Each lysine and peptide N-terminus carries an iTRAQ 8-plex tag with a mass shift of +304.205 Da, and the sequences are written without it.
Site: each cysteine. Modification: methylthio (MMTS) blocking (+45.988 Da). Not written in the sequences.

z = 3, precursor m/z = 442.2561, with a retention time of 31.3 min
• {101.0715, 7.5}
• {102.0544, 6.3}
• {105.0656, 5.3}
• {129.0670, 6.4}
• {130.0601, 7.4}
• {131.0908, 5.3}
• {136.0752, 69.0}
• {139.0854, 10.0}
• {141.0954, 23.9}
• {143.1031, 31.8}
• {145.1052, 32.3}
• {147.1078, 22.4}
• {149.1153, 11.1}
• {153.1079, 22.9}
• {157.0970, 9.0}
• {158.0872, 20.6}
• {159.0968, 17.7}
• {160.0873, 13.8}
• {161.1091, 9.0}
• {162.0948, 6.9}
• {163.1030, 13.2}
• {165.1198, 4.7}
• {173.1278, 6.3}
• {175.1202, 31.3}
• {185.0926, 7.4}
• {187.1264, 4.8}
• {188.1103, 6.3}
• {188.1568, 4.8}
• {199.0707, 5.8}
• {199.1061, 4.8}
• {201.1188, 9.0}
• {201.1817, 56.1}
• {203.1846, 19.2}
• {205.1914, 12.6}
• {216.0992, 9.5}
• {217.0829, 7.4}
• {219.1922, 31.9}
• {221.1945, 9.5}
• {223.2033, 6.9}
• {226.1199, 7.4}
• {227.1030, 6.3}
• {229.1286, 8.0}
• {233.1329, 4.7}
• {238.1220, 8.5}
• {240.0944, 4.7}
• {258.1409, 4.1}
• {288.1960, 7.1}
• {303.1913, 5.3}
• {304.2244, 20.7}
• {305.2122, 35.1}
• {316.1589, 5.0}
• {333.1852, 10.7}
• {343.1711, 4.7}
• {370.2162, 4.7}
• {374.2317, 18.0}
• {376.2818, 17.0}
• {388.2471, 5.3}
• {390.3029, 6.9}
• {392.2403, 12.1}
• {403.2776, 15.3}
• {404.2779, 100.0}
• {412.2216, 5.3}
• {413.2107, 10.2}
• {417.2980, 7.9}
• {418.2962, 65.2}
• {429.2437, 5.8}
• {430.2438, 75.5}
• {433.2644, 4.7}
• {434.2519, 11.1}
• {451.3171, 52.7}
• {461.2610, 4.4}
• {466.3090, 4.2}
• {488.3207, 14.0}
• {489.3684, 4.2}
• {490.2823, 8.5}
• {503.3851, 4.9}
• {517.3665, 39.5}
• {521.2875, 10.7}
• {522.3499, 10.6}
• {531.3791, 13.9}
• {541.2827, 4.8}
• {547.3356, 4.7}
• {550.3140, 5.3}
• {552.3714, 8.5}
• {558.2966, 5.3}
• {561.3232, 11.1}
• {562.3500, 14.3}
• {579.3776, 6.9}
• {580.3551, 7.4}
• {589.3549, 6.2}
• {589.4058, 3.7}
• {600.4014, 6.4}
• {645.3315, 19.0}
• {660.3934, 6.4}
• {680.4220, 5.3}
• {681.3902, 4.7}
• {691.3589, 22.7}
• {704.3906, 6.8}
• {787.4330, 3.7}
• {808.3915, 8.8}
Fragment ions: 175.1202 y(1); 333.1852 y(3); 430.2438 y(4); 558.2966 y(5); 645.3315 y(6); 808.3915 y(7); 404.2779 b(1); 517.3665 b(2); 680.4220 b(3); 229.1286 y(2)-NH3; 316.1589 y(3)-NH3; 413.2107 y(4)-NH3; 541.2827 y(5)-NH3; 376.2818 a(1); 489.3684 a(2); 101.0715 Q immonium; 136.0752 Y immonium; 305.2122 cleaved tag
Assignment: VIYSQPSAR
How sure: confident, 99%
Other contenders: none close
Modified residues: only the fixed ones
Mass error: +0.8 ppm
Share of listed intensity explained: 32%
Backbone bonds with an ion: 7 of 8
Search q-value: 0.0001
Protein match: Junctional adhesion molecule A (F11R, Q9Y624)
Location: 278-286
Taxon: Homo sapiens

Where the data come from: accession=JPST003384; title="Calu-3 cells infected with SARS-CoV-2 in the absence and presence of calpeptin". organism=Homo sapiens. Sample conditions: strain: Calu-3; material: cells. Protein cleavage by trypsin. Instrument of acquisition: TripleTOF 5600.